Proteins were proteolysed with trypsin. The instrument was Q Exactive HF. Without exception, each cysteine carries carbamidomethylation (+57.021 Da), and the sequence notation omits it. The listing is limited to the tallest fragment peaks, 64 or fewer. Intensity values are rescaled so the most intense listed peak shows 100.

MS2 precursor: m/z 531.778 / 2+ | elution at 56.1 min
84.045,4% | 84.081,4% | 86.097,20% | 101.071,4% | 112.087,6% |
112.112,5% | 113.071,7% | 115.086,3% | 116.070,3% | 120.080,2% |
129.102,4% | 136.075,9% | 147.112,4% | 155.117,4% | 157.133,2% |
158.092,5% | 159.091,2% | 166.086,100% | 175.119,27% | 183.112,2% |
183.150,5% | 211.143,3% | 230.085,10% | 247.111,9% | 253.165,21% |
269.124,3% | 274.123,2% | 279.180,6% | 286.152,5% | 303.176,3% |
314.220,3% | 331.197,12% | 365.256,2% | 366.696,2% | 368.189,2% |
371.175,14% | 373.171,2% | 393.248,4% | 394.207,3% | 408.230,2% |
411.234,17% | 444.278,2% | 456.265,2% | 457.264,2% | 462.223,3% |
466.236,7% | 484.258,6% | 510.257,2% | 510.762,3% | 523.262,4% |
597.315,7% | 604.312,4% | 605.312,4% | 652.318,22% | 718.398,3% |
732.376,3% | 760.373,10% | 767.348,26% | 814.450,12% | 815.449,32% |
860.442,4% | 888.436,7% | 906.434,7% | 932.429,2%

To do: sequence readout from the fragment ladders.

A precursor at m/z 531.778 with charge 2+ means a neutral mass of 1061.541 Da.

Stepping through the y ions from the C-terminus, beginning from water plus a proton (19.018):
y1 175.119: +156.101 = R
y2 303.176: +128.057 = Q
y3 466.236: +163.060 = Y
y4 652.318: +186.082 = W
y5 767.348: +115.030 = D
Last y ion to MH+: 295.20 = a gap (residues unknown)

b ladder from the N-terminus, baseline proton = 1.007:
b 411.234: +410.227 = a gap (residues unknown)
b 597.315: +186.081 = W
b 760.373: +163.058 = Y
b 888.436: +128.063 = Q
Last b -> MH+ - H2O (whole peptide): 156.10 = R

Result: [295.20 Da]DWYQR, incomplete where a mass is shown.

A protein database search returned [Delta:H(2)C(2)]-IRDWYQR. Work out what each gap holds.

295.20 Da is [Delta:H(2)C(2)]-IR, whose residues add up to 295.201.
Calculated mass 1061.541 Da; observed 1061.541 Da.

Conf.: highly likely
Peak identities:
* 84.045 = Q-NH3 immonium
* 86.097 = L/I immonium
* 101.071 = Q immonium
* 112.087 = R-NH3 immonium
* 112.112 = a1
* 136.075 = Y immonium
* 158.092 = y1-NH3
* 159.091 = W immonium
* 175.119 = y1
* 279.180 = b2-NH3
* 286.152 = y2-NH3
* 303.176 = y2
* 394.207 = b3-NH3
* 411.234 = b3
* 462.223 = y6 2+
* 466.236 = y3
* 523.262 = p-NH3 2+
* 597.315 = b4
* 652.318 = y4
* 732.376 = a5
* 760.373 = b5
* 767.348 = y5
* 860.442 = a6
* 888.436 = b6
* 906.434 = y6-NH3